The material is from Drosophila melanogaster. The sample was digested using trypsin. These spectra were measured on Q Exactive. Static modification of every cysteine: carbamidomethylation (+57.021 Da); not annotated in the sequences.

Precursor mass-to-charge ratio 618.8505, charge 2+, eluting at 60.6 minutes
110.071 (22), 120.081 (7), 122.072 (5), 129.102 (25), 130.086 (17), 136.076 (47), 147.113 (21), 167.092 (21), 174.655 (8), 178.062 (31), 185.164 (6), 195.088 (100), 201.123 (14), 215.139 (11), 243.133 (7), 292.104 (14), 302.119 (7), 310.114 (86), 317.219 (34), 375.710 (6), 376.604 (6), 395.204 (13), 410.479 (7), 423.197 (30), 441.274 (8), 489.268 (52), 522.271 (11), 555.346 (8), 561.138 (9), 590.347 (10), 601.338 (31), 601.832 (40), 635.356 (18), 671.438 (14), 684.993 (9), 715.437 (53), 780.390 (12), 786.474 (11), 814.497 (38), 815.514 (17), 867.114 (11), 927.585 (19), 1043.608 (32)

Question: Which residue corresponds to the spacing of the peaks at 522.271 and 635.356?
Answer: Measured gap 113.085 versus residue mass 113.084: a match to leucine or isoleucine (L/I).

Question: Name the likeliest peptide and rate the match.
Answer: GHDIVLIGN[Deamidated]GLK
Estimated probability: 95%
Close rivals: none in contention

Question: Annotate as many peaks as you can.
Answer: 110.071 -> Imm-H, 129.102 -> y_1-H2O, 130.086 -> y_1-NH3, 147.113 -> y_1, 167.092 -> a_2, 195.088 -> b_2, 292.104 -> b_3-H2O, 310.114 -> b_3, 317.219 -> y_3, 395.204 -> a_4, 423.197 -> b_4, 441.274 -> internal-DIVL, 489.268 -> y_5, 522.271 -> b_5, 590.347 -> y_11^2, 635.356 -> b_6, 715.437 -> y_7, 814.497 -> y_8, 927.585 -> y_9

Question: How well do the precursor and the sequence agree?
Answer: Using the theoretical m/z of 618.8510, one obtains an error of -0.8 ppm.

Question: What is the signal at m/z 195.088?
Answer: The peak at m/z 195.088 is b_2: the first 2 residues (GH), charge 1+.

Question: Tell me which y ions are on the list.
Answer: y1, y3, y5, y7, y8, y9 and y11.